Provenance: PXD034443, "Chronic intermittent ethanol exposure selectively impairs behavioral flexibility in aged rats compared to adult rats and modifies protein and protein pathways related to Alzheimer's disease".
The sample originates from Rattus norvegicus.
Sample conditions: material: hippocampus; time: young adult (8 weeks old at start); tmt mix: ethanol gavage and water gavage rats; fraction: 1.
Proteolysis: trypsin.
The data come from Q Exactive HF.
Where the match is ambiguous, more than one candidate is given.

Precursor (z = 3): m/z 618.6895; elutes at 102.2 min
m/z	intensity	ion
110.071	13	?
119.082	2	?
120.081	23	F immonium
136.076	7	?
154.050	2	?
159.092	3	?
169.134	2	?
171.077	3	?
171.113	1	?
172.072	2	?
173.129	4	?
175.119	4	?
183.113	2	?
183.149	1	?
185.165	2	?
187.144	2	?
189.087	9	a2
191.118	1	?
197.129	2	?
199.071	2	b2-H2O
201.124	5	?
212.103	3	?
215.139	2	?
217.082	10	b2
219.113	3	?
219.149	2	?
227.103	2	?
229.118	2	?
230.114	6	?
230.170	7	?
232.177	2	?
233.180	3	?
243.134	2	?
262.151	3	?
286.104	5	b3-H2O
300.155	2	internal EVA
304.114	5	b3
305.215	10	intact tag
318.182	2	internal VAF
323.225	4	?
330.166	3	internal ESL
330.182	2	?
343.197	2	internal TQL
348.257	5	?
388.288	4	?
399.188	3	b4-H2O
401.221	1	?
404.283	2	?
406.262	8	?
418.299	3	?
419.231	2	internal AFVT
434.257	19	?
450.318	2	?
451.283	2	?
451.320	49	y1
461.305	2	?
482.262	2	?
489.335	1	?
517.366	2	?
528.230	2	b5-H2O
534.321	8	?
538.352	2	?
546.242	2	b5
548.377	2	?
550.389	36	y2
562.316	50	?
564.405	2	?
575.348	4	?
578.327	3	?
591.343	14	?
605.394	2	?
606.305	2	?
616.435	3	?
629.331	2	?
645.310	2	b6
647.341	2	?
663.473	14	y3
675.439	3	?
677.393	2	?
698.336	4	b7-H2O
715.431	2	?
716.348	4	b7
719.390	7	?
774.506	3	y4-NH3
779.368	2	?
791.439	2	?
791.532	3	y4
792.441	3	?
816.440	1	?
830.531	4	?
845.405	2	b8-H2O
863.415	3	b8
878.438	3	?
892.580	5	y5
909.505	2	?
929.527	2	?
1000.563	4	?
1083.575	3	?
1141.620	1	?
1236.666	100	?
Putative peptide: SESLEVAFVTQLVK[TMTpro]
Assignment confidence: confident, 99%
Modified residues: a TMTpro tag on K14; Elemental formula: C78[13C]7H141N17[15N]2O26; Monoisotopic mass: 1853.0471 Da; Precursor error: -0.2 ppm; Explained intensity: 35%; Bonds covered: 11 of 13; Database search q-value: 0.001; Observed mass: 1853.047 Da; Residues whose order the peaks leave open: S1-E2, L4-E5